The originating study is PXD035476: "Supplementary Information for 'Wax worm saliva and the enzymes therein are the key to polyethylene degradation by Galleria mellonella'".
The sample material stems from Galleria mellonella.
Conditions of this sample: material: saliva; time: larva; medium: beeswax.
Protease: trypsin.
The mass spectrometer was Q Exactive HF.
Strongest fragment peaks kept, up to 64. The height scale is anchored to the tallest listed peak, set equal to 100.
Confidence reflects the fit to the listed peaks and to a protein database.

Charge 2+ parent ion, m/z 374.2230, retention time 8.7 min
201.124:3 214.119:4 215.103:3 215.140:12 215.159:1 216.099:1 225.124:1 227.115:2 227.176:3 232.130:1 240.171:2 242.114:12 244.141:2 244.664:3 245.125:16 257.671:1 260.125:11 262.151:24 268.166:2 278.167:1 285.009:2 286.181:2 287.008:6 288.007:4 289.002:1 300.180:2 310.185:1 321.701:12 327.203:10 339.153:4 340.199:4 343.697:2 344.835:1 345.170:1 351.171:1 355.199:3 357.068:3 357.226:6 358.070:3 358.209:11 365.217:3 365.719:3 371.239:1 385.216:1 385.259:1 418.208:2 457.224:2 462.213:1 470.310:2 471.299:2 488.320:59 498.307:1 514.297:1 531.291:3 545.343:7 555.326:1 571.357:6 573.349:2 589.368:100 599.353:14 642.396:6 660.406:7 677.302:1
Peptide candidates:
  SATILSR | 98%
PTMs: none
Formula: C31H58N10O11
Mass error: +3.7 ppm
Matched intensity: 74%
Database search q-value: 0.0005
Source protein: Apolipoprotein D-like (LOC113510478, A0A6J1W9L8)
Position in protein: 147-153
Taxon: Galleria mellonella
Residues the ladder does not order: S6-R7
Ions assigned:
| m/z | ion |
|---|---|
| 262.151 | y2 |
| 488.320 | y4 |
| 244.664 | y4^2+ |
| 589.368 | y5 |
| 660.406 | y6 |
| 260.125 | b3 |
| 244.141 | y2-H2O |
| 245.125 | y2-NH3 |
| 357.226 | y3-H2O |
| 358.209 | y3-NH3 |
| 470.310 | y4-H2O |
| 471.299 | y4-NH3 |
| 571.357 | y5-H2O |
| 286.181 | y5-H2O^2+ |
| 642.396 | y6-H2O |
| 321.701 | y6-H2O^2+ |
| 242.114 | b3-H2O |
| 355.199 | b4-H2O |
| 232.130 | a3 |
| 365.217 | prec-H2O^2+ |
| 201.124 | int(LS) |
| 215.140 | int(TI) |
| 227.176 | int(IL) |